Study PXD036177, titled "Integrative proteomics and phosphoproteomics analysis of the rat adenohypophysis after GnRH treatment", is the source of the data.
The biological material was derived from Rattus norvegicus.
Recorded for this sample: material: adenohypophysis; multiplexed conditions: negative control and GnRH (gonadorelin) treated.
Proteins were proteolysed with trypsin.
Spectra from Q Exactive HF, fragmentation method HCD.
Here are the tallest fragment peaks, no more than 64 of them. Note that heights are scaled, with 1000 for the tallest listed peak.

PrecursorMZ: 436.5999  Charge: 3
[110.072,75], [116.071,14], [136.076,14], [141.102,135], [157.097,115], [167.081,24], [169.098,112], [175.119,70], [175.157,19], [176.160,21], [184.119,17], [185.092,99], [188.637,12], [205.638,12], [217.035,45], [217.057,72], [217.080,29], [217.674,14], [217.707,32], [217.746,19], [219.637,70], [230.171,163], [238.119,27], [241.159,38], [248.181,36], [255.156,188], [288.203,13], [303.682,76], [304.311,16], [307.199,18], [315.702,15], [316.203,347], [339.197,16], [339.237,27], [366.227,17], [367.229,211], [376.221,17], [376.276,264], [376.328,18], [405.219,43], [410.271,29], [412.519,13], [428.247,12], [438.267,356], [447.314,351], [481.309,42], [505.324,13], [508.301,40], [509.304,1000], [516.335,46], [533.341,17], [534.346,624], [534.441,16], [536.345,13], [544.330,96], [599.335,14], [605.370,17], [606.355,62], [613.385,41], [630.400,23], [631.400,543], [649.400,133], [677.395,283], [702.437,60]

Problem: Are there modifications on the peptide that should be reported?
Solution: Yes, namely a TMT 6/10/11-plex tag on the N-terminus and a TMT 6/10/11-plex tag on K9.

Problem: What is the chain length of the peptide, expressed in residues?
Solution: Residues: 9.

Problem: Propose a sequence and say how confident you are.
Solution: [TMT6plex]-HAAPAPSAK[TMT6plex] [confident, 99%]

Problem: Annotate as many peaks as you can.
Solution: y1 (376.276) | y2 (447.314) | y3 (534.346) | y4 (631.400) | y4++ (316.203) | y5 (702.437) | b1 (367.229) | b1++ (184.119) | b2 (438.267) | b2++ (219.637) | b3 (509.304) | b3++ (255.156) | b4 (606.355) | b4++ (303.682) | b5 (677.395) | b5++ (339.197) | y3-H2O (516.335) | y4-H2O (613.385) | y4-H2O++ (307.199) | a1 (339.237) | a2 (410.271) | a3 (481.309) | a5 (649.400) | AP-CO internal (141.102) | PS-CO internal (157.097) | PS-H2O internal (167.081) | AP internal (169.098) | PS internal (185.092) | immonium H (110.072) | intact tag (230.171)

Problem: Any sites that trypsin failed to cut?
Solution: Zero.

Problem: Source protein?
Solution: Dihydropyrimidinase-related protein 1 (Crmp1, Q62950), residues 512 to 520.